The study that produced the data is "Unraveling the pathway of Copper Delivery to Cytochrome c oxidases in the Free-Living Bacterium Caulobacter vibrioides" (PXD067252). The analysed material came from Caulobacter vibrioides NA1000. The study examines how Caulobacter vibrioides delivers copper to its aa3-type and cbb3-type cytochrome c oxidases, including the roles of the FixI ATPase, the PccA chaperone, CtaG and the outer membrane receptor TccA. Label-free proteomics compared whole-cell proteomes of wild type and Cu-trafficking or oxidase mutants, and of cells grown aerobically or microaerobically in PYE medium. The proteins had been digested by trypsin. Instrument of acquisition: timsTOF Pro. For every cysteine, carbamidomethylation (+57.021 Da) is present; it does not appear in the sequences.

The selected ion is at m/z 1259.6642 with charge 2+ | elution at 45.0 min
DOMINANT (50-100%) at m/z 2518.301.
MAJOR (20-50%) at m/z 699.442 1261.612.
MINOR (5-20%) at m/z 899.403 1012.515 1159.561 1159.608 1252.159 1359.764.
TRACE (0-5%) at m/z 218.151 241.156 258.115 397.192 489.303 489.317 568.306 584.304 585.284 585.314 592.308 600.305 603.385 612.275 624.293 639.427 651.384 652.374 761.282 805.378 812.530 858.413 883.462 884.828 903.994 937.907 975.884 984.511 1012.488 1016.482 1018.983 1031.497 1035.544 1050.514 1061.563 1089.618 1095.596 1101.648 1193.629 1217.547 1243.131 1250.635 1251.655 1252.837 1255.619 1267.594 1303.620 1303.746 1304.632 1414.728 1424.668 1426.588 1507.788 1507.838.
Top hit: AEAQLAEDAIFGSNTSTLPITGLAK
Estimated probability: 90%
PTMs: none
Error: +7.0 ppm
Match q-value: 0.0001
From protein: Multifunctional fatty acid oxidation complex subunit alpha FadJ (CCNA_00074, A0A0H3C4F3)
Measured neutral mass: 2517.314 Da
Peaks accounted for: 2518.301 is p, 699.442 is y7, 899.403 is b9, 1159.561 is b11, 1359.764 is y14, 1159.608 is y23++, 584.304 is b6, 489.303 is y5, 1012.488 is b10, 218.151 is y2, 1250.635 is p-H2O++, 812.530 is y8, 1304.632 is b13 13C, 1101.648 is y11, 1303.620 is b13